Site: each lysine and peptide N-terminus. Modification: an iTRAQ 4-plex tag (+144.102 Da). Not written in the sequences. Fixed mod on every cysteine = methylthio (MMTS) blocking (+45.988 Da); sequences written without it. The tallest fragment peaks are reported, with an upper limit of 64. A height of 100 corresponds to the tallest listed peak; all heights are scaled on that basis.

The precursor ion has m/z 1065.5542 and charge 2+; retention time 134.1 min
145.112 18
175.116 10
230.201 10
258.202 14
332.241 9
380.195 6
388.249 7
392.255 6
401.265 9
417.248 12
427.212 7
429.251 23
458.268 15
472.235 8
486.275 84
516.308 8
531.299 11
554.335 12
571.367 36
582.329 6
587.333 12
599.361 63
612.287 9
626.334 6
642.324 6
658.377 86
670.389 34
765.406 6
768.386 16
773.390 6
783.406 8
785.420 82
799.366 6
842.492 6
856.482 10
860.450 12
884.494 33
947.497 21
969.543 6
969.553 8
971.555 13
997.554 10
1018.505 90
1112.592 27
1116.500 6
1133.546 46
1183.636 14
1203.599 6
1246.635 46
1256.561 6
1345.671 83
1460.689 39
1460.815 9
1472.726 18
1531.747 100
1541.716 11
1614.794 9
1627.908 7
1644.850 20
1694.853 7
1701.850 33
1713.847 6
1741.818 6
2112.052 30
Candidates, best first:
  LGNGIADVLDASSDAAVIER | 0.99
Mods: only the fixed ones; Calculated mass: 2129.1086 Da; Source protein: Serine hydroxymethyltransferase (glyA, B5ELV3); Residues: 379-398; Protein's organism: Acidithiobacillus ferrooxidans; Observed mass: 2129.094 Da
Assignments: 175.116 -> y(1)+ | 417.248 -> y(3)+ | 516.308 -> y(4)+ | 658.377 -> y(6)+ | 860.450 -> y(8)+ | 947.497 -> y(9)+ | 1018.505 -> y(10)+ | 1133.546 -> y(11)+ | 1246.635 -> y(12)+ | 1345.671 -> y(13)+ | 1460.689 -> y(14)+ | 1531.747 -> y(15)+ | 1644.850 -> y(16)+ | 1701.850 -> y(17)+ | 429.251 -> b(3)+ | 486.275 -> b(4)+ | 599.361 -> b(5)+ | 670.389 -> b(6)+ | 785.420 -> b(7)+ | 884.494 -> b(8)+ | 997.554 -> b(9)+ | 1112.592 -> b(10)+ | 1183.636 -> b(11)+ | 1472.726 -> b(14)+ | 1614.794 -> b(16)+ | 1713.847 -> b(17)+ | 1116.500 -> y(11)-NH3+ | 582.329 -> b(5)-NH3+ | 768.386 -> b(7)-NH3+ | 230.201 -> a(1)+ | 401.265 -> a(3)+ | 571.367 -> a(5)+

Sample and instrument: This sample is of Acidithiobacillus ferrooxidans ATCC 53993 origin. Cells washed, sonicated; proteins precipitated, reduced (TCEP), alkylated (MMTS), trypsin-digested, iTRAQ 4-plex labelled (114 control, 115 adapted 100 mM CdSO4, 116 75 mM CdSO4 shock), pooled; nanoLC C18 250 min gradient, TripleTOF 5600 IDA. Sample conditions: strain: ATCC 53993; material: cells; itraq mix: control (114), adapted to 100 mM CdSO4 (115), 60 min shock in 75 mM CdSO4 (116). The proteins were cleaved with trypsin. What were the spectra measured on? TripleTOF 5600.